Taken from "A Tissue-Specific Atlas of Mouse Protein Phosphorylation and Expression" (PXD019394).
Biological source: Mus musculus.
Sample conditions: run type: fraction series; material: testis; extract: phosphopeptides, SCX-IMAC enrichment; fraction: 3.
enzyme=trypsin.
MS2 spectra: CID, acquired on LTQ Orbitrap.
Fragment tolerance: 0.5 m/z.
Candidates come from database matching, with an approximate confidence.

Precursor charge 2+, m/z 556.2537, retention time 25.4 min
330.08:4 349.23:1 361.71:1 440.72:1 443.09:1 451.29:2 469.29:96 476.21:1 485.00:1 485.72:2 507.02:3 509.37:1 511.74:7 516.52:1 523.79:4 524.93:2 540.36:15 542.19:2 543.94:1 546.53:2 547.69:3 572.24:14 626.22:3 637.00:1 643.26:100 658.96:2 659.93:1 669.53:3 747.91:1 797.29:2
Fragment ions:
451.29  y5-H2O
469.29  y5
540.36  y6
572.24  b5
626.22  b6-NH3
643.26  b6
669.53  y7
Proposed peptides:
- DQAQEAPPGQA	good
Intensity explained: 83% | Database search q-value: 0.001 | Protein match: Dipeptidyl peptidase 3 (Dpp3, Q3THP1) | Position in protein: 728-738